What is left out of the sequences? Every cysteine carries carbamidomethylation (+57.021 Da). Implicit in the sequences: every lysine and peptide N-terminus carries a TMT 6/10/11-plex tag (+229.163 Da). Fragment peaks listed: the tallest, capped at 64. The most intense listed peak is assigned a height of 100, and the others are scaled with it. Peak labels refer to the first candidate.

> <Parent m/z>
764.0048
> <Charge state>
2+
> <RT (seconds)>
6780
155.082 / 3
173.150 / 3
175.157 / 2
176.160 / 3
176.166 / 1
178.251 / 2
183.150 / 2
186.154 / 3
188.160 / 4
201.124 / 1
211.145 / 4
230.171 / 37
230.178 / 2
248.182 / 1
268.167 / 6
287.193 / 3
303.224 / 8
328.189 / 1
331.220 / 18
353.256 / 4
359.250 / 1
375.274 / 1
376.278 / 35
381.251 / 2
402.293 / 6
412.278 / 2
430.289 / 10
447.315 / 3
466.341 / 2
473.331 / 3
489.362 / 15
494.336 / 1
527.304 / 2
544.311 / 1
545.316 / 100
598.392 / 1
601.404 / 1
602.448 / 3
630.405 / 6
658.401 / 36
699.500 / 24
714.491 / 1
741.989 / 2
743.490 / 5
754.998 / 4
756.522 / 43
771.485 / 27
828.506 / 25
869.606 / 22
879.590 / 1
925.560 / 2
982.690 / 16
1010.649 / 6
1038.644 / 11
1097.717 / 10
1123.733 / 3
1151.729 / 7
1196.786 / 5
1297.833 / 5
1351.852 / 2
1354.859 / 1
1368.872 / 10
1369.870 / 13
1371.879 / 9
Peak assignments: 545.316 b3, 756.522 y5, 230.171 whole tag, 658.401 b4, 376.278 y1, 771.485 b5, 828.506 b6, 699.500 y4, 869.606 y6, 331.220 b1, 982.690 y7, 489.362 y2, 1038.644 b8, 430.289 b2, 1097.717 y8, 303.224 a1, 1151.729 b9, 630.405 a4, 268.167 internal-LGP, 1010.649 a8, 402.293 a2, 1196.786 y9, 743.490 a5, 211.145 internal-PL, 754.998 parent-H2O(2+), 1123.733 a9, 602.448 y3, 155.082 internal-GP, 183.150 internal-PL-CO, 381.251 internal-ILGP, 925.560 b7, 412.278 b2-H2O, 527.304 b3-H2O, 328.189 internal-VDI, 359.250 y1-NH3
Peptide candidates: {"TVDILGPLIK": 0.99}
Monoisotopic mass: 1525.9849 Da
Share of listed intensity explained: 85%
Bonds covered: 9 of 9
Source protein: Putative pyruvate, phosphate dikinase regulatory protein (Dhaf_4252, B8FUI8)
Species: Desulfitobacterium hafniense
Precursor neutral mass: 1525.995 Da

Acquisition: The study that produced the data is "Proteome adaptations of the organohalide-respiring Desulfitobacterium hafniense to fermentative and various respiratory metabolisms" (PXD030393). Taxonomy: Desulfitobacterium hafniense DCB-2. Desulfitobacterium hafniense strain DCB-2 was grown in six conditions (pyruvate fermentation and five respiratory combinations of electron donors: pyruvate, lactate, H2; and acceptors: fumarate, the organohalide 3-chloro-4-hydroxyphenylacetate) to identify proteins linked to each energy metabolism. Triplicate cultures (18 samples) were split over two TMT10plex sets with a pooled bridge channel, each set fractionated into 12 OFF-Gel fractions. Recorded for this sample: strain: DCB-2; material: cells; extract: OFF-Gel peptide fraction; fraction: 07. For digestion, trypsin was used. The mass spectrometer used was Orbitrap Fusion Lumos, with HCD as the fragmentation method.